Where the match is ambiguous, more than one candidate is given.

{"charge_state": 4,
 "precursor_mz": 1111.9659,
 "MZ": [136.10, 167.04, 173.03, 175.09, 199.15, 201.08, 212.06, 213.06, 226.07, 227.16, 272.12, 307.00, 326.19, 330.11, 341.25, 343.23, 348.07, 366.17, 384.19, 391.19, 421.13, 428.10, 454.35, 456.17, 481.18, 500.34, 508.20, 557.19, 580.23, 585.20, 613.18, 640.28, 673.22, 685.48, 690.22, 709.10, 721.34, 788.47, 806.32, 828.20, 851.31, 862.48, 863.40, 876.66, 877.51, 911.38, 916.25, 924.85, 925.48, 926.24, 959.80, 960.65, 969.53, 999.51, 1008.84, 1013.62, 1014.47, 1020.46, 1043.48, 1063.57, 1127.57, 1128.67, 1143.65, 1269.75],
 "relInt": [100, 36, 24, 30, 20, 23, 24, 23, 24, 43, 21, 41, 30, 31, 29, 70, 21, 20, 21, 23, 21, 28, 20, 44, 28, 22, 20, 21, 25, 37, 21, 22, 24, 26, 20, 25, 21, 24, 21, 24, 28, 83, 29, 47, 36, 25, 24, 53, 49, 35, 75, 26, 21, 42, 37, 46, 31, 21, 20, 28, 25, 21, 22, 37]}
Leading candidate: no peptide assigned
Measured neutral mass: 4443.834 Da

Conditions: The material is from Mus musculus. Spectra were acquired on Orbitrap Fusion Lumos. Expect fragment mass errors of up to 0.5 m/z.